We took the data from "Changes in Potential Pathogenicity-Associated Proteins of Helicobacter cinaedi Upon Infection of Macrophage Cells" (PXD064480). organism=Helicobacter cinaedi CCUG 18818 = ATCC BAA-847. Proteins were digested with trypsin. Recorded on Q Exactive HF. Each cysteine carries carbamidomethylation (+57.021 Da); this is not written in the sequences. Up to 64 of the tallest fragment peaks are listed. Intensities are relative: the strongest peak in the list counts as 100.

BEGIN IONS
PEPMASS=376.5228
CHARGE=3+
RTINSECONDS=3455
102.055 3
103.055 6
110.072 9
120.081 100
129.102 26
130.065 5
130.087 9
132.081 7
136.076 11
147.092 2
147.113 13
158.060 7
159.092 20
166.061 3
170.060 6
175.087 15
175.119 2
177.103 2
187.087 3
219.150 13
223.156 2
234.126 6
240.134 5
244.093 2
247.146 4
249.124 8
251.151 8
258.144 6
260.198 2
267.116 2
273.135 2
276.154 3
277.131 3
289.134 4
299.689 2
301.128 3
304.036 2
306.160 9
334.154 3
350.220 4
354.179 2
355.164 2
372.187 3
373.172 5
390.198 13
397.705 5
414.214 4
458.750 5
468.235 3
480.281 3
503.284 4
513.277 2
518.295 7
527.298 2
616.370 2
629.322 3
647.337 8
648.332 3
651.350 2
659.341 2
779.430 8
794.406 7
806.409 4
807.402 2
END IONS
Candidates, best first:
- FWFEKNEK: almost certain
PTMs: none | Calculated mass: 1126.5447 Da | Precursor mass error: +1.6 ppm | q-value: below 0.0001
Explained peaks:
immonium E 102.055
immonium F 120.081
y1-18 129.102
y1-17 130.087
y1 147.113
immonium W 159.092
y3-17(2+) 187.087
internal NE 244.093
y2-18 258.144
y2 276.154
a2 306.160
b2 334.154
y3-18 372.187
y3-17 373.172
y3 390.198
y6(2+) 397.705
y4 518.295
y5-18 629.322
y5 647.337
y6 794.406
Probable co-eluting peptide: VLHYLLNEK [z=3] - b3 350.220, y4 503.284, y5 616.370, y6 779.430